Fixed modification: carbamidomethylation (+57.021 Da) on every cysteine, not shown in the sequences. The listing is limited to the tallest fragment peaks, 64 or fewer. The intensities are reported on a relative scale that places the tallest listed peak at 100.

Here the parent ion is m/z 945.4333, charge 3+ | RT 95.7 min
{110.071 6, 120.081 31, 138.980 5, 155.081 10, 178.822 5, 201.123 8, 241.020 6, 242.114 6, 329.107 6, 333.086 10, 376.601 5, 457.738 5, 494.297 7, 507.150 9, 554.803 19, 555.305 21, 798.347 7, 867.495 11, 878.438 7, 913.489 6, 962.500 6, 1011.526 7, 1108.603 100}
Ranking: {"DGSSCPIVMCGDFNSVPGSPLYSFIK": "uncertain, 60%"}
Observed mass: 2833.278 Da
Fragment annotation:
494.297,y4
867.495,y7 +PLY
1108.603,y10 +PGS
554.803,y10²⁺
507.150,b5
329.107,b4-H2O
798.347,b8-H2O
155.081,int(PG)
242.114,int(PGS)
333.086,int(CGD)
120.081,imm(F)
555.305,y10²⁺ isotope

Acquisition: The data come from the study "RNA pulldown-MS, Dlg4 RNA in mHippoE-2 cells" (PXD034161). Origin (species): Mus musculus. The sample: strain: mHippoE-2; material: hippocampal cell line lysate; extract: RNA pulldown, streptavidin-agarose, biotin elution. The proteins had been digested by trypsin. Mass spectrometer used: Q Exactive HF.